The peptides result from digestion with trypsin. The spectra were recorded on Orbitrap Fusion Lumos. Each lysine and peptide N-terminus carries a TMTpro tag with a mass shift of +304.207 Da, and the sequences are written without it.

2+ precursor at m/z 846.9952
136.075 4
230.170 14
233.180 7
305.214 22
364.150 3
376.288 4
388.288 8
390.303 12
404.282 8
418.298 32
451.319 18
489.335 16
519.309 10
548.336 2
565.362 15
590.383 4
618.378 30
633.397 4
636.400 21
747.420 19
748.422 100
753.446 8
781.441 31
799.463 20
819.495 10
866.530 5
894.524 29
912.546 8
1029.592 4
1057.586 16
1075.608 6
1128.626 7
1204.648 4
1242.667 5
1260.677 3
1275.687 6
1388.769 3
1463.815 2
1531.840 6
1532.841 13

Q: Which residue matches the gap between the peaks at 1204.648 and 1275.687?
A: Gap of 71.039 observed, consistent with residue mass 71.037 for alanine (A).

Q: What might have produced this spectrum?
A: LAEYLYANK (prob. 0.99)

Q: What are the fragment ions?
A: 418.298 b1; 781.441 b4; 618.378 b3; 894.524 b5; 305.214 tag ion; 636.400 y3; 799.463 y4; 451.319 y1; 1057.586 b6; 489.335 b2; 565.362 y2; 390.303 a1; 912.546 y5; 753.446 a4; 1128.626 b7; 1075.608 y6; 1275.687 y8; 1242.667 b8; 866.530 a5; 1029.592 a6; 136.075 imm Y; 590.383 a3; 1204.648 y7; 364.150 int AEY; 548.336 y2-NH3

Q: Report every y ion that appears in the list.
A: y1, y2, y3, y4, y5, y6, y7 and y8.

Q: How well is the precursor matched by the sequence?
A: Calculated m/z 846.9945 implies an error of +0.9 ppm.

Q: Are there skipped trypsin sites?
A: None were missed.